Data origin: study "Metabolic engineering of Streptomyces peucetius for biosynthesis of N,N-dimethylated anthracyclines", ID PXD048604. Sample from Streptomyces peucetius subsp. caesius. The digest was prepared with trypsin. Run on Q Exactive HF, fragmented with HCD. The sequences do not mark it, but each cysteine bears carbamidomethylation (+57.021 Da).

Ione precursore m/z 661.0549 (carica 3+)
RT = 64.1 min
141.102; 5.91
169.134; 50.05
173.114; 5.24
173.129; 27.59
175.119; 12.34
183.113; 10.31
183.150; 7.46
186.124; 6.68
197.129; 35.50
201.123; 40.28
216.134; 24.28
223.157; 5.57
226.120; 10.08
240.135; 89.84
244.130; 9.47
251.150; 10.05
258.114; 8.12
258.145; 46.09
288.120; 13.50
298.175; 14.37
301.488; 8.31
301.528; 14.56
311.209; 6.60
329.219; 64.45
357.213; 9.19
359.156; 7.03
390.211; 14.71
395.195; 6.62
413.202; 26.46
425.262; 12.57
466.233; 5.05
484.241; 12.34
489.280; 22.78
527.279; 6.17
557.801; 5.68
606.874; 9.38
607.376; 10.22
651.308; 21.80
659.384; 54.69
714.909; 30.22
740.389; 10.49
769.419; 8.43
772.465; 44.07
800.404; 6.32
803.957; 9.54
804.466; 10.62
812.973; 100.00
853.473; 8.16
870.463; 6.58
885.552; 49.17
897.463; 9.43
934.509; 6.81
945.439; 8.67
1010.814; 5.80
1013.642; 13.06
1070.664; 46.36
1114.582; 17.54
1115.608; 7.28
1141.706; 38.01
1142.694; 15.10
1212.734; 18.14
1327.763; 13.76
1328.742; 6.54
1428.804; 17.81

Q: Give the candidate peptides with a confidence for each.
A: ISGVPVTDAAGKLLGIVTNR 99%

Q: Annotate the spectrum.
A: 169.134 = internal VP-CO | 173.129 = a2 | 175.119 = y1 | 183.113 = b2-H2O | 186.124 = internal GK | 197.129 = internal VP | 201.123 = b2 | 226.120 = internal SGV-H2O | 240.135 = b3-H2O | 244.130 = internal SGV | 258.145 = b3 | 288.120 = internal TDA | 298.175 = internal PVT | 329.219 = a4 | 357.213 = b4 | 359.156 = internal TDAA | 390.211 = y3 | 413.202 = internal PVTD | 484.241 = internal PVTDA | 489.280 = y4 | 606.874 = y12^2 | 607.376 = y12^2 iso1 | 659.384 = y6 | 714.909 = y14^2 | 769.419 = b8 | 772.465 = y7 | 803.957 = y16-H2O^2 | 804.466 = y16-NH3^2 | 812.973 = y16^2 | 885.552 = y8 | 1013.642 = y9 | 1070.664 = y10 | 1141.706 = y11 | 1212.734 = y12 | 1327.763 = y13 | 1428.804 = y14

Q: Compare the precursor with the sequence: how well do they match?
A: The theoretical value, m/z 661.0529, yields a relative error of +3.1 ppm.